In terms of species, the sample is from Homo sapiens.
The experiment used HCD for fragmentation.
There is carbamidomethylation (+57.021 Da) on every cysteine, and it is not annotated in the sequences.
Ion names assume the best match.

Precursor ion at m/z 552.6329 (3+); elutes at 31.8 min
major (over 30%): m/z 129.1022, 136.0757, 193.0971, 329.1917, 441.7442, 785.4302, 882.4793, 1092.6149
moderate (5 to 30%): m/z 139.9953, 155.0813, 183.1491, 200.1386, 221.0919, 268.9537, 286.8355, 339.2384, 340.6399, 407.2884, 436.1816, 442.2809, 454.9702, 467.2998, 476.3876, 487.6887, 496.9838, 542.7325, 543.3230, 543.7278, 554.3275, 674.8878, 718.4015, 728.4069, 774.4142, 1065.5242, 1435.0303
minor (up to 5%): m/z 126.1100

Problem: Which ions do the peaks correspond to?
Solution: y3 +GPR 329.19, y4 +I 442.28, y5 +T 543.32, y7 +GQ 728.41, y8 +G 785.43, y9 +P 882.48, y9++ 441.74, y11 +PI 1092.61, y14++ +GAK 674.89, y15++ +S 718.40, b2 +GY 221.09, b5 +SGA 436.18, b8 +KPI 774.41, a2 193.10, internal PG 155.08, internal AK 200.14, internal KPI 339.24, Imm-Y 136.08

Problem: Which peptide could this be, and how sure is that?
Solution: GYSGAKPIPGGQTIGPR
Match confidence: 0.99

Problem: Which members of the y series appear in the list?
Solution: y3, y4, y5, y7, y8, y9, y11, y14 and y15.

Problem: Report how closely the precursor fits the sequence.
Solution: From the calculated m/z, 552.6336, an error of -1.3 ppm follows.

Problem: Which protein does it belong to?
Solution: E3 SUMO-protein ligase RanBP2 (RANBP2, P49792), residues 1080 to 1096.

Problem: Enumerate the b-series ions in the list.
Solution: b2, b5 and b8.